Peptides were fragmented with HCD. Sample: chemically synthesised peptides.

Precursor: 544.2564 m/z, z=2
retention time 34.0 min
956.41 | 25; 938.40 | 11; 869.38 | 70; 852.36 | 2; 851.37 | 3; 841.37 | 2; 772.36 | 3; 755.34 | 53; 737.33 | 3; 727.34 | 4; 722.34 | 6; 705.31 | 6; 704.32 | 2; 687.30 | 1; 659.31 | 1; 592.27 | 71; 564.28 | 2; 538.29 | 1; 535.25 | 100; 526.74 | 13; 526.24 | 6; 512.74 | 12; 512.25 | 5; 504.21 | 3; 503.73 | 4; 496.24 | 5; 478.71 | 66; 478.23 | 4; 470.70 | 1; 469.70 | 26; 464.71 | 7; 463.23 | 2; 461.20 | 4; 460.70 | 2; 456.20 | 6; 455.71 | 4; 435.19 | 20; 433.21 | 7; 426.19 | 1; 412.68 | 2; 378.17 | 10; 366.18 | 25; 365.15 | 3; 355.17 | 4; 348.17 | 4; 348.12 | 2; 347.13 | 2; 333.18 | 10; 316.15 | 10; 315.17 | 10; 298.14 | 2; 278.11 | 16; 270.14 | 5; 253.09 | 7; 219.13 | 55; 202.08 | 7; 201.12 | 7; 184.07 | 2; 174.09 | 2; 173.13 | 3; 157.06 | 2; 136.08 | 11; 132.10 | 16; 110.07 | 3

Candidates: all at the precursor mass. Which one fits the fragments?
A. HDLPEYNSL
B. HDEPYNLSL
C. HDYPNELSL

Option A. b and y ions with a match: 15 for A, 7 for B and 7 for C.

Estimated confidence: 0.99
Peak identities: 132.10 y1, 219.13 y2, 333.18 y3, 496.24 y4, 722.34 y6, 253.09 b2, 366.18 b3, 463.23 b4, 592.27 b5, 755.34 b6, 378.17 b6(2+), 869.38 b7, 435.19 b7(2+), 956.41 b8, 478.71 b8(2+), 201.12 y2-H2O, 315.17 y3-H2O, 316.15 y3-NH3, 478.23 y4-H2O, 704.32 y6-H2O, 705.31 y6-NH3, 348.17 b3-H2O, 737.33 b6-H2O, 851.37 b7-H2O, 426.19 b7-H2O(2+), 938.40 b8-H2O, 469.70 b8-H2O(2+), 727.34 a6, 535.25 prec-H2O(2+), 174.09 int(NS-CO), 184.07 int(NS-H2O), 202.08 int(NS), 278.11 int(YN), 347.13 int(YNS-H2O), 365.15 int(YNS), 504.21 int(PEYN), 110.07 imm. H, 136.08 imm. Y